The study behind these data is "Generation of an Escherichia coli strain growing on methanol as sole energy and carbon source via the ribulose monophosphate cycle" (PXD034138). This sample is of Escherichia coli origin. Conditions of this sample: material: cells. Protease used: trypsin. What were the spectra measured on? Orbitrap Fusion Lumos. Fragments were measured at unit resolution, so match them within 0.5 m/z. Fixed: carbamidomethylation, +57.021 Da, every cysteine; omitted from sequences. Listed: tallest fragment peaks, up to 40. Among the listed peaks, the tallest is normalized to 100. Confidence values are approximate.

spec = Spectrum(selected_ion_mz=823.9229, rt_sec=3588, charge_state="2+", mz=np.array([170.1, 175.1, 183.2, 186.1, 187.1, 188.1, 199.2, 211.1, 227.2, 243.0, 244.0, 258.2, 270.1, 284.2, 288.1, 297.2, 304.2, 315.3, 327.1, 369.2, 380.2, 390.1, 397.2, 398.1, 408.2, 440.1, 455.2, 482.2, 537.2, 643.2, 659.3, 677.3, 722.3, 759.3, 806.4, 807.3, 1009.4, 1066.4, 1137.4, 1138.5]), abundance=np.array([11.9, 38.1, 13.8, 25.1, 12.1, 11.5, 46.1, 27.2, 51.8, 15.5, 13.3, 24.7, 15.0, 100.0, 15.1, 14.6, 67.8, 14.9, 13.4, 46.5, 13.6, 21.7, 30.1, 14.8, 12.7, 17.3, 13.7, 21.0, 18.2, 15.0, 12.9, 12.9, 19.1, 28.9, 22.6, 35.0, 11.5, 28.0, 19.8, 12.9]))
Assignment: IPEGLAGGTEGKFNEK [99%]
Modifications: none
Elemental formula: C72H115N19O25
Backbone bonds with an ion: 8 of 15
Protein: Ferrienterobactin receptor (fepA, P05825)
Taxon: Escherichia coli
Measured neutral mass: 1645.831 Da
Explained peaks: 369.2: a4+, 397.2: b4+, 1066.4: y10+, 211.1: b2+, 258.2: y2-H2O+, 390.1: y3+, 482.2: a5+, 1137.4: y11+, 722.3: y6+, 537.2: y4+, 183.2: a2+, 380.2: b4-NH3+, 677.3: b8-H2O+, 1138.5: y11+ isotope, 1009.4: y9+